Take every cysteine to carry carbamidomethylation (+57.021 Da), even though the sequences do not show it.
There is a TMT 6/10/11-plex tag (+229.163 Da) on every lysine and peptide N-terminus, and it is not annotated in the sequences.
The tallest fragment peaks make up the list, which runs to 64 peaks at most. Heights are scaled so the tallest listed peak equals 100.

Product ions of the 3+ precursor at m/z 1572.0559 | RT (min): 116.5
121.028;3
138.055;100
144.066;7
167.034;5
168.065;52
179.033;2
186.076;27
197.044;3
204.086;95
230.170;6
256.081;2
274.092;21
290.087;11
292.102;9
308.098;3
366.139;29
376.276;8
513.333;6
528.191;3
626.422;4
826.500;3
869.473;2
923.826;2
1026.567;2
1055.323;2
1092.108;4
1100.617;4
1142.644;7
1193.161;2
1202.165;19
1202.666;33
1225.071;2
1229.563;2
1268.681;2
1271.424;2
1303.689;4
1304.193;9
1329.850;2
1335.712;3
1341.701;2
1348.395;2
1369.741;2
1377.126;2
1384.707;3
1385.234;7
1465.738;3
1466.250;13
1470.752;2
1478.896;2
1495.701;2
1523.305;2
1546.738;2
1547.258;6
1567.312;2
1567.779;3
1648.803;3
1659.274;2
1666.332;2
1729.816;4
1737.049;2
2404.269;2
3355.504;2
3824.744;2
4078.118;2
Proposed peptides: {"GLGFNLTELAEAEIHK, glycosylated (about 2514 Da of glycan, composition uncertain)": "fairly confident, 90%"}
Peak identities: [(138.055, "HexNAc fragment"), (144.066, "HexNAc fragment"), (168.065, "HexNAc-2H2O"), (186.076, "HexNAc-H2O"), (204.086, "HexNAc"), (230.170, "cleaved tag"), (274.092, "NeuAc-H2O"), (292.102, "NeuAc"), (366.139, "HexHexNAc"), (376.276, "y1+"), (513.333, "y2+"), (528.191, "Hex2HexNAc"), (626.422, "y3+"), (826.500, "y5+"), (869.473, "Y2+++"), (1026.567, "y7+"), (1100.617, "Y0++"), (1202.165, "Y1++"), (1202.666, "Y1++ M+1"), (1268.681, "y9+"), (1303.689, "Y2++"), (1304.193, "Y2++ M+1"), (1369.741, "y10+"), (1384.707, "Y3++"), (1465.738, "Y4++")]

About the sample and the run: The biological material was derived from Bos taurus. Sample details: material: serum; time: 12-24 h after calving; mixed groups: retained placenta and physiologic puerperium samples plus pooled internal standard. The digestion used trypsin. Acquired on Q Exactive.